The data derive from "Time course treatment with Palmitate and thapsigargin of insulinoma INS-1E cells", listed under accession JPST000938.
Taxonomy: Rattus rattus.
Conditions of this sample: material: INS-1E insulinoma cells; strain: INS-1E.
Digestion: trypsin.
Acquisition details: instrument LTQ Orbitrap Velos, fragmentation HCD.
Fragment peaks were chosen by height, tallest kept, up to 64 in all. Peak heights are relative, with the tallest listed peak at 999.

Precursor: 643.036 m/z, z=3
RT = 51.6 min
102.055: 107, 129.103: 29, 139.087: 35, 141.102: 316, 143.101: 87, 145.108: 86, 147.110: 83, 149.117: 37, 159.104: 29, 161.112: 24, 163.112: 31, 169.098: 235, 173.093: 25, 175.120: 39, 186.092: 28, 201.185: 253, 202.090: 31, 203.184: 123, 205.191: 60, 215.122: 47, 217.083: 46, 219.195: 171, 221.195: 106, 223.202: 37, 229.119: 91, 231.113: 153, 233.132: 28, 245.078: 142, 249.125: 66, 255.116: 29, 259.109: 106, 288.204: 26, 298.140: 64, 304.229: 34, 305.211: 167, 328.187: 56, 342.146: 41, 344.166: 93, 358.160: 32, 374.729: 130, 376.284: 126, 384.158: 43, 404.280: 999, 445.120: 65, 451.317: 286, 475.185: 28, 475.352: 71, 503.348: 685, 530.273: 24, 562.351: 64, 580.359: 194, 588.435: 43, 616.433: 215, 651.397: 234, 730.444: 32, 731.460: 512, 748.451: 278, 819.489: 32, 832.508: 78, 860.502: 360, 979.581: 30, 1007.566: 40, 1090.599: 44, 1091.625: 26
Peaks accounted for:
imm. E 102.055
internal-AP-CO 141.102
internal-AP 169.098
internal-TA 173.093
internal-DE-CO 217.083
internal-LD 229.119
internal-FT-H2O 231.113
internal-DE 245.078
internal-FT 249.125
internal-PAE 298.140
intact tag 305.211
internal-VLD 328.187
internal-LDE 358.160
y4++ 374.729
a1 376.284
b1 404.280
y1 451.317
a2 475.352
b2 503.348
y2-H2O 562.351
y2 580.359
a3 588.435
b3 616.433
y3 651.397
y4-H2O 730.444
b4 731.460
y4 748.451
y5 819.489
a5 832.508
b5 860.502
a6 979.581
b6 1007.566
b7-H2O 1090.599
Best match: (itraq8)-VVLDEFTAPAEK(itraq8)
Probability: 99%
Mods: an iTRAQ 8-plex tag on the N-terminus and an iTRAQ 8-plex tag on K12; Formula: C74[13C]14H143N19[15N]2O26; Intensity explained: 76%; Cleavages seen: 11 of 11; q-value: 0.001